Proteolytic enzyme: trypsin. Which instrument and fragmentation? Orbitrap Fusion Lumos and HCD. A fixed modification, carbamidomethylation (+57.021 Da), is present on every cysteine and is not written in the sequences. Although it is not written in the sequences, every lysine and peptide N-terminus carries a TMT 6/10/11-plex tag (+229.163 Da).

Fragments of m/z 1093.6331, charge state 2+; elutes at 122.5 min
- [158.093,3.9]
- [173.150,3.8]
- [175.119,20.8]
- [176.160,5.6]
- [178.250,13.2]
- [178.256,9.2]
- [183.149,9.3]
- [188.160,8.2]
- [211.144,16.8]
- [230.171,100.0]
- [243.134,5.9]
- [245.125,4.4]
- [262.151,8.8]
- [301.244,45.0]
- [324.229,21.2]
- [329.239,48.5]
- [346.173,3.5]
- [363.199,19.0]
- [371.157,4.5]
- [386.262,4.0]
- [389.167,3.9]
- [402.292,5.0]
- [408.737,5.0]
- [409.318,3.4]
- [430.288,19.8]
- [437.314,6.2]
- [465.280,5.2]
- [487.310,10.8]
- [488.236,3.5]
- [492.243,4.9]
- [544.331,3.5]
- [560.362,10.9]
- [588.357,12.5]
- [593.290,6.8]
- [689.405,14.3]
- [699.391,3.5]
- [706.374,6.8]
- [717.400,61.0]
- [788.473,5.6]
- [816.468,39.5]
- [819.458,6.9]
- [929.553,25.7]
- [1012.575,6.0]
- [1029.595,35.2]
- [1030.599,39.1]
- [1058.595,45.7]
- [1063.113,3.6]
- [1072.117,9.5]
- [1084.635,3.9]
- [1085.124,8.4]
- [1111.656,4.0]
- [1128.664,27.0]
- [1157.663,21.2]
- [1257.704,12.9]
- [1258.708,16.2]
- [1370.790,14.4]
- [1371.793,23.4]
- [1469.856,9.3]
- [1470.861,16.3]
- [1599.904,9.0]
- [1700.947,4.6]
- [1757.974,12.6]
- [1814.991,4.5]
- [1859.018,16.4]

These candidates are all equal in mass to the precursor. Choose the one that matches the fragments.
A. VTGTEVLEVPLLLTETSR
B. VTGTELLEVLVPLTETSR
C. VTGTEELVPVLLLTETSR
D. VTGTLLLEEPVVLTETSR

VTGTEVLEVPLLLTETSR, candidate A.

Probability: 0.99
Ions assigned: cleaved tag (230.171), b5 (717.400), b1 (329.239), b8 (1058.595), a1 (301.244), b6 (816.468), a8 (1030.599), y9 (1029.595), y10 (1128.664), b7 (929.553), y12 isotope (1371.793), internal PLL (324.229), b9 (1157.663), y1 (175.119), b2 (430.288), y3 (363.199), internal PL (211.144), y13 isotope (1470.861), y11 isotope (1258.708), y12 (1370.790), a5 (689.405), y11 (1257.704), b4 (588.357), a4 (560.362), b3 (487.310), y13 (1469.856), internal PL-CO (183.149), y2 (262.151), parent-NH3++ (1085.124), y7 (819.458), y5 (593.290), y6 (706.374), internal PLLL (437.314), y9-NH3 (1012.575), internal LE (243.134), a6 (788.473), a2 (402.292), y4 (492.243), y2-NH3 (245.125), internal TGTE (389.167), y1-NH3 (158.093), y3-NH3 (346.173), b5-H2O (699.391)